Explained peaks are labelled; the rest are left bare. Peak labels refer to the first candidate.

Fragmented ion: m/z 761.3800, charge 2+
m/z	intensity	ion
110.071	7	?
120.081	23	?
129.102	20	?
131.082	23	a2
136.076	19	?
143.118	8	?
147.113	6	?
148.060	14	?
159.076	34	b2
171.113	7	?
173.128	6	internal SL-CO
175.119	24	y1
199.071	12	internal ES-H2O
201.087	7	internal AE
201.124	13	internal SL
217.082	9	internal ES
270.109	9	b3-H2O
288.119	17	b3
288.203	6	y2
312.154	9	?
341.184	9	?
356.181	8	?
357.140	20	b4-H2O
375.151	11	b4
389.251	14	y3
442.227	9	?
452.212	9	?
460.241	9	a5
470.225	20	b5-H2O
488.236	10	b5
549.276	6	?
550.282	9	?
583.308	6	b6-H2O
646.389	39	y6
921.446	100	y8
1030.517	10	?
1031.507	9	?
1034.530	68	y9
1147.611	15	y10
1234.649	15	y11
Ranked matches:
- SAESLLC[Carbamidomethyl]DGSITLR	near certain, 99%
Formula: C62H108N18O24S
Calculated mass: 1520.7505 Da
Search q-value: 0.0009
Measured neutral mass: 1520.745 Da

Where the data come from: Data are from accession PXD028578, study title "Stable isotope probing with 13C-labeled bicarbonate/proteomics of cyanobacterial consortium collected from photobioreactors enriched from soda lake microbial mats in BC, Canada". Experimental condition: organism: cyanobacterial consortium (Candidatus Phormidium alkaliphilum with heterotrophic bacteria); material: cell pellet; treatment: 13C-bicarbonate (2% 13C); setting: stirred photobioreactor, 16:8 h light:dark. The protease here was trypsin. For these measurements the instrument was Q Exactive and fragmentation was done by HCD.